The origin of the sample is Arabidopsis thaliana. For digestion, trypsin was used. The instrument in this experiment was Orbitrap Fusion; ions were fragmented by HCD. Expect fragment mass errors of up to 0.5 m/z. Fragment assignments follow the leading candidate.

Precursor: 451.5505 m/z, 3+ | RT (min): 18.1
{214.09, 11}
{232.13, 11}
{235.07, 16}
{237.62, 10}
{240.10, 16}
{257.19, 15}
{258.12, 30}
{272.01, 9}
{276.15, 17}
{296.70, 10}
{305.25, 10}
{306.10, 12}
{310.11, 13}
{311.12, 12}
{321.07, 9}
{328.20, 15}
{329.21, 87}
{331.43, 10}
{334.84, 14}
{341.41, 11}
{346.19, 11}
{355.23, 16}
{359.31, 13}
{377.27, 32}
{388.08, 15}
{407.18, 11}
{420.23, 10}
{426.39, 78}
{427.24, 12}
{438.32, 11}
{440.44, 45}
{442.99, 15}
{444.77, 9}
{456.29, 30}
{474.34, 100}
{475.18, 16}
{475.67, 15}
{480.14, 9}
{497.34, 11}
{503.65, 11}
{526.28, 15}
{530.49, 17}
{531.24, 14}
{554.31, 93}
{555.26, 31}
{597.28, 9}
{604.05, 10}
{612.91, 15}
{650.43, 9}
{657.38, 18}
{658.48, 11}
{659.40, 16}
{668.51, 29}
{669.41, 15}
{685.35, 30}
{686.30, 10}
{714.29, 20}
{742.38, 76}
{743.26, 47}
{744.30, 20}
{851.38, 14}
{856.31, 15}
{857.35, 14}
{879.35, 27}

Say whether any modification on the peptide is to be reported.
Negative.

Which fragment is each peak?
276.15 [y2], 377.27 [y3], 474.34 [y4], 214.09 [b2], 329.21 [b3], 426.39 [b4], 497.34 [b5], 554.31 [b6], 685.35 [b7], 742.38 [b8], 879.35 [b9], 440.44 [b9^2], 604.05 [b12^2], 427.24 [b4+i], 475.18 [y4+i], 555.26 [b6+i], 686.30 [b7+i], 743.26 [b8+i]

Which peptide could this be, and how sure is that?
{"GRDPAGMGHPTEK": "99%"}

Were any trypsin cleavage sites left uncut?
1: after R2.

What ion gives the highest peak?
The annotation at m/z 474.34 is y4, which stands for the last 4 residues (PTEK), charge 1+.

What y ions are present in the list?
y2, y3 and y4.